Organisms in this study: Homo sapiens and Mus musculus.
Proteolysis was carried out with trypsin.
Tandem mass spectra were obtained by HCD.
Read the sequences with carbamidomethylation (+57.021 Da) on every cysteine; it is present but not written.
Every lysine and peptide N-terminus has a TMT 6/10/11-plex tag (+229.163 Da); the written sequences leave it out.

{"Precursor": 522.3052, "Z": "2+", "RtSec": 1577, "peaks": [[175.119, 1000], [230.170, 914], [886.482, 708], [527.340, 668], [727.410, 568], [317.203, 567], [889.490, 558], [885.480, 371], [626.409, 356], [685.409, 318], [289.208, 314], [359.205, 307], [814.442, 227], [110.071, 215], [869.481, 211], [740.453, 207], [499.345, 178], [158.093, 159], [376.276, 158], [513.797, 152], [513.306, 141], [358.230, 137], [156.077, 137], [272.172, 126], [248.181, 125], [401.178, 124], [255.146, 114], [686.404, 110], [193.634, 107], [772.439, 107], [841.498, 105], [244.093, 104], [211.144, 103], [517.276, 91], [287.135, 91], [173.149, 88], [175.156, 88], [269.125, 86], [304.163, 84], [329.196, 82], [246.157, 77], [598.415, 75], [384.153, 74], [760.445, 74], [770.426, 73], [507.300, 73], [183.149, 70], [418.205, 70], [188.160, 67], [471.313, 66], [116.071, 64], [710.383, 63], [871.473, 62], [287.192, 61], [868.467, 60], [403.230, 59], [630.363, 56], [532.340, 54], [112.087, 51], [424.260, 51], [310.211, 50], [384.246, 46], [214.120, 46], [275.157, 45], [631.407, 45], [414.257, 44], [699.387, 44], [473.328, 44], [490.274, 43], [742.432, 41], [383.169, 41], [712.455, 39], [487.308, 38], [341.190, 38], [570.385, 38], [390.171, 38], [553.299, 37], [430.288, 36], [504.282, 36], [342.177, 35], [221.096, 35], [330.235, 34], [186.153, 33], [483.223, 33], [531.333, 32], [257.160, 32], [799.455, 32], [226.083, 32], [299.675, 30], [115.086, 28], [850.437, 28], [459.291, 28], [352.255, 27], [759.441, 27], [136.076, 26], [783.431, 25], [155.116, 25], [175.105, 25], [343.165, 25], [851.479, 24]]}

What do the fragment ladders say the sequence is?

Charge 2+ and m/z 522.3052 put the neutral mass of the precursor at 1042.596 Da.

The y ions, taken from the C-terminus, build up from water plus a proton (19.018):
y1 175.119: +156.101 = R
y2 304.163: +129.044 = E
y3 418.205: +114.042 = N
y4 517.276: +99.071 = V
y5 630.363: +113.087 = L/I
y6 727.410: +97.047 = P
Step from the last y ion to MH+: 316.19 = S with the terminal +229.16

The b-ion series, read from the N-terminus, with a start of 1.007 (one proton):
b1 317.203: +316.196 = S with the terminal +229.16
b2 414.257: +97.054 = P
b3 527.340: +113.083 = L/I
b4 626.409: +99.069 = V
b5 740.453: +114.044 = N
Subtracting water and the last b ion from MH+: 285.14 = a gap that could be E + R, or V + W

The assignment is SPIVNER, and calculation gives its mass as 1042.597 Da. The mass differences alone cannot distinguish L from I.

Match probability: 99%
Assigned peaks: 175.119 is y1 +R, 304.163 is y2 +E, 418.205 is y3 +N, 517.276 is y4 +V, 630.363 is y5 +I, 727.410 is y6 +P, 317.203 is b1 +S, 414.257 is b2 +P, 527.340 is b3 +I, 626.409 is b4 +V, 740.453 is b5 +N, 158.093 is y1-17, 287.135 is y2-17, 401.178 is y3-17, 710.383 is y6-17, 851.479 is b6-18, 289.208 is a1, 499.345 is a3, 598.415 is a4, 712.455 is a5, 513.306 is precursor-18^2, 513.797 is precursor-17^2, 310.211 is internal-PIV, 424.260 is internal-PIVN, 553.299 is internal-PIVNE, 112.087 is Imm-R-17, 230.170 is tag ion